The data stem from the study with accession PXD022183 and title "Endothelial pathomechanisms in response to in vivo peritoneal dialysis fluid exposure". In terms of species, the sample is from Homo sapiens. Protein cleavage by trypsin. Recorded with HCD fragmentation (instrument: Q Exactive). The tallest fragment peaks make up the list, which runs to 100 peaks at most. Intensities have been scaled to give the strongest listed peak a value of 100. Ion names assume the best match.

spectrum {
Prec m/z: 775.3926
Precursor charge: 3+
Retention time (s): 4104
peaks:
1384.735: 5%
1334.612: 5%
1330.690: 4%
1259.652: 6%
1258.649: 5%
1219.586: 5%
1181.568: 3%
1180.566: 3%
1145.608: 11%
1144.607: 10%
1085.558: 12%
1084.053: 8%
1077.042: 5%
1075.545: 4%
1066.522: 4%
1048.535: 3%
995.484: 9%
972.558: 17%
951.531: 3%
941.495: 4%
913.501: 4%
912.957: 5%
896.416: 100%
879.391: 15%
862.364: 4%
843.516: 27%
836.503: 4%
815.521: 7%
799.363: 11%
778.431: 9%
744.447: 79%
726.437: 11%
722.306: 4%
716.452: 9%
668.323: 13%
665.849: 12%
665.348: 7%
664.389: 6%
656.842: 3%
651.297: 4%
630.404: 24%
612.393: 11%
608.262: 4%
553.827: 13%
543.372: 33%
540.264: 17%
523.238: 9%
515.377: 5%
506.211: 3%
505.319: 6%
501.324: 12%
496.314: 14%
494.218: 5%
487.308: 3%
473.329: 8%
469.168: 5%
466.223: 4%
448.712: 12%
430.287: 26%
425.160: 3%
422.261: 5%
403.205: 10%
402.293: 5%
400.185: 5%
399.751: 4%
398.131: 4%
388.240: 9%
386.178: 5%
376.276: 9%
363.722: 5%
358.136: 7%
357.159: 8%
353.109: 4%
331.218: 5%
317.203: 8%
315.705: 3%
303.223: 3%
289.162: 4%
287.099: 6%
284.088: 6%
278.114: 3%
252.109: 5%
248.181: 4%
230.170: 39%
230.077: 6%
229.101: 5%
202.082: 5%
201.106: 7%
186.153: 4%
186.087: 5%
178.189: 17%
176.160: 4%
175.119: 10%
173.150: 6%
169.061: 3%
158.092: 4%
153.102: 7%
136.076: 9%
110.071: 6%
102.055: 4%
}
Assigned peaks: 175.119: y1 +R, 289.162: y2 +N, 403.205: y3 +N, 540.264: y4 +H, 668.323: y5 +Q, 799.363: y6 +M, 400.185: y6^2+, 896.416: y7 +P, 448.712: y7^2+, 995.484: y8 +V, 1066.522: y9 +A, 1180.566: y10 +N, 317.203: b1 +[TMT6plex]-S, 430.287: b2 +L, 543.372: b3 +L, 630.404: b4 +S, 744.447: b5 +N, 843.516: b6 +V, 972.558: b7 +E, 1144.607: b9 +GD, 1258.649: b10 +N, 158.092: y1-NH3, 386.178: y3-NH3, 523.238: y4-NH3, 651.297: y5-NH3, 879.391: y7-NH3, 1334.612: y12-H2O, 612.393: b4-H2O, 726.437: b5-H2O, 402.293: a2, 515.377: a3, 716.452: a5, 815.521: a6, 186.087: int. NA, 201.106: int. PM-CO, 202.082: int. SN, 229.101: int. PM, 230.077: int. DN, 252.109: int. HN, 287.099: int. GDN, 357.159: int. PMQ, 358.136: int. GDNA, 494.218: int. PMQH, 608.262: int. PMQHN, 722.306: int. PMQHNN, 102.055: imm. E, 110.071: imm. H, 230.170: whole tag, 1145.608: b9 13C, 1181.568: y10 13C, 1259.652: b10 13C
Rank 1: [TMT6plex]-SLLSNVEGDNAVPMQHNNR
P(correct): 99%
Elemental formula: C93[13C]4H159N30[15N]O33S | Calculated monoisotopic mass: 2323.1542 Da | Precursor error: +0.8 ppm | Bond coverage: 17 of 18 | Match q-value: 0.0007 | Protein match: Carbonic anhydrase 1 (CA1, P00915) | Location: 229-247 | Protein's organism: Homo sapiens | Measured neutral mass: 2323.156 Da | Order not shown by the fragments: G8-D9